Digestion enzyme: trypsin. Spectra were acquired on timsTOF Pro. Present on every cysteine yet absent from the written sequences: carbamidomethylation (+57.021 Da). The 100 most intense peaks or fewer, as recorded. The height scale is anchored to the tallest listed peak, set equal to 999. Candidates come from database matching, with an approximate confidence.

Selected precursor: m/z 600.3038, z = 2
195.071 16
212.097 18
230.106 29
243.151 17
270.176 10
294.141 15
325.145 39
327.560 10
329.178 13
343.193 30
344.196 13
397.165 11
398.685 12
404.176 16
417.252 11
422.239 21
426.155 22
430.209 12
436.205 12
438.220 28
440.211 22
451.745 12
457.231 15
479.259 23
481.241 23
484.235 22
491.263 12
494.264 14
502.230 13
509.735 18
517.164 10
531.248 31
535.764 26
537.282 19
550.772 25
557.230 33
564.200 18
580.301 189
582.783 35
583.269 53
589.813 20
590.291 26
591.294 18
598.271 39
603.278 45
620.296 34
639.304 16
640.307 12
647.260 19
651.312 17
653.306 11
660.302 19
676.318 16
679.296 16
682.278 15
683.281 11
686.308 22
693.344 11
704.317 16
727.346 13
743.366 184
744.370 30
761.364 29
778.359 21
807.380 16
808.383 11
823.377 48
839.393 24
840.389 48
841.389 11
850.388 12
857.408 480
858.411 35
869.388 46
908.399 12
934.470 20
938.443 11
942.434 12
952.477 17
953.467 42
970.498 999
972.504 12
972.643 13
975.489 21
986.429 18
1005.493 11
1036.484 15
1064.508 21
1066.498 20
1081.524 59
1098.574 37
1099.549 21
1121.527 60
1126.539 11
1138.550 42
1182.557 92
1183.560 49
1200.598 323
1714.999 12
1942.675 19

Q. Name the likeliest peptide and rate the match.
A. TQLNYTGFQK
Posterior probability: 99%

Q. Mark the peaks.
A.
ion	m/z
y8	970.498
y7	857.408
y5	580.301
y6	743.366
y9-NH3	1081.524
y7-NH3	840.389
b5-NH3	603.278
y8-NH3	953.467
y9	1098.574
y7 iso1	858.411
b5	620.296
b3	343.193
y6 iso1	744.370
y7-H2O	839.393
y4	479.259
b4-NH3	440.211
y3	422.239
b7	778.359
b2-H2O	212.097
y8-H2O	952.477
b6-NH3	704.317
b4	457.231
b9-NH3	1036.484
b3 iso1	344.196
b8-NH3	908.399
y7-NH3 iso1	841.389

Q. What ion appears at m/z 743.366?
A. The ion at m/z 743.366 is y6, corresponding to the last 6 residues (YTGFQK), charge 1+.

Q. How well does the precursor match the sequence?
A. Using the theoretical m/z of 600.3064, one obtains an error of -4.3 ppm.

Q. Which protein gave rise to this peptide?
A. Vacuolar transporter chaperone complex subunit 4 (PDIGIT_LOCUS8350, A0A9W4XRW0), residues 119 to 128.